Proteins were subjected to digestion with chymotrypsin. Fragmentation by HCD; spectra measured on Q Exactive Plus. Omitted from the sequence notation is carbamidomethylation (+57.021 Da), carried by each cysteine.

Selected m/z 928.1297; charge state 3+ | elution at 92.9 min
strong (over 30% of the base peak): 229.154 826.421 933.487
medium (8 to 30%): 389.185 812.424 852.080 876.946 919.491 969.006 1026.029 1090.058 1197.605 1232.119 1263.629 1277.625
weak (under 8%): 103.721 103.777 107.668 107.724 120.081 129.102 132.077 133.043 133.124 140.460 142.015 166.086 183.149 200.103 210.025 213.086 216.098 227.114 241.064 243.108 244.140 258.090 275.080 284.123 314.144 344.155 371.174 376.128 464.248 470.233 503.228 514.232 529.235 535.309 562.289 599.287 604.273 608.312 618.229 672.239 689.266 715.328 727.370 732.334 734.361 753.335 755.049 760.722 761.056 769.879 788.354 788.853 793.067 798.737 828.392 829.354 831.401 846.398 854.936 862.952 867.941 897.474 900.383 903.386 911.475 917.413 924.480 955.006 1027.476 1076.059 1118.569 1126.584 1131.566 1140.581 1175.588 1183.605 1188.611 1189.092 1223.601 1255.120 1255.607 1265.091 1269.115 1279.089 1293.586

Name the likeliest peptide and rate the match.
{"SRPEEVEAEAVNRAITIANQTNCPL": 0.99}

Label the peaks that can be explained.
229.154 -> y2 | 389.185 -> y3 | 503.228 -> y4 | 604.273 -> y5 | 732.334 -> y6 | 917.413 -> y8 | 244.140 -> b2 | 470.233 -> b4 | 1027.476 -> b9 | 514.232 -> b9²⁺ | 734.361 -> b13²⁺ | 769.879 -> b14²⁺ | 826.421 -> b15²⁺ | 876.946 -> b16²⁺ | 933.487 -> b17²⁺ | 969.006 -> b18²⁺ | 1026.029 -> b19²⁺ | 1090.058 -> b20²⁺ | 1140.581 -> b21²⁺ | 1197.605 -> b22²⁺ | 1277.625 -> b23²⁺ | 371.174 -> y3-H2O | 829.354 -> y7-NH3 | 900.383 -> y8-NH3 | 227.114 -> b2-NH3 | 867.941 -> b16-H2O²⁺ | 924.480 -> b17-H2O²⁺ | 1189.092 -> b22-NH3²⁺ | 1269.115 -> b23-NH3²⁺ | 216.098 -> internal-TN | 243.108 -> internal-NQ | 258.090 -> internal-CP | 275.080 -> internal-NC | 314.144 -> internal-ANQ | 344.155 -> internal-NQT | 376.128 -> internal-TNC | 133.043 -> imm C(cam)

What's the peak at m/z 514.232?
The ion at m/z 514.232 is b9²⁺, corresponding to the first 9 residues (SRPEEVEAE), charge 2+.

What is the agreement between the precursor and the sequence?
The computed m/z is 928.1311; the error is therefore -1.5 ppm.

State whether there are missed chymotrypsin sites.
Count: 0.

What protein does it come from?
Dihydropyrimidinase-related protein 2 (DPYSL2, Q16555), residues 226 to 250.